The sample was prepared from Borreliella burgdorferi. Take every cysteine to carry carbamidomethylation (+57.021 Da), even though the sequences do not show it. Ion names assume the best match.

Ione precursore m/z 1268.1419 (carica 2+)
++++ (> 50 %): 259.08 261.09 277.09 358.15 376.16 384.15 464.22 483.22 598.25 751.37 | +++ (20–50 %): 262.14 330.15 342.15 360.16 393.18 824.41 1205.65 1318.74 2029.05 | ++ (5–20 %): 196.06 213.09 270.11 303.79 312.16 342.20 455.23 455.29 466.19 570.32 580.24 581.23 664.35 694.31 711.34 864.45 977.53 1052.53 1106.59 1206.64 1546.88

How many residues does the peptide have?
It contains 23 residues.

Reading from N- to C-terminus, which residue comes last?
Lysine, symbol K.

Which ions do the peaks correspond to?
262.14 = y2, 393.18 = y3, 464.22 = y4, 664.35 = y6, 751.37 = y7, 864.45 = y8, 977.53 = y9, 1106.59 = y10, 1205.65 = y11, 1318.74 = y12, 1546.88 = y14, 2029.05 = y19, 277.09 = b2, 376.16 = b3, 213.09 = b2-CH4SO, 259.08 = b2-H2O, 312.16 = b3-CH4SO, 358.15 = b3-H2O, 270.11 = internal-PGD, 342.20 = internal-DII, 384.15 = internal-PGDN, 455.29 = internal-IIVE, 483.22 = internal-PGDNV, 598.25 = internal-PGDNVD, 1206.64 = y11 iso1

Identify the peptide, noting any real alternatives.
EM[Oxidation]VMPGDNVDIIVELISSIAMDK 0.98

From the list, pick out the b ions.
b2 and b3.

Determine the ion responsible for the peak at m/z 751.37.
What appears at m/z 751.37 is y7, namely the last 7 residues (SSIAMDK), charge 1+.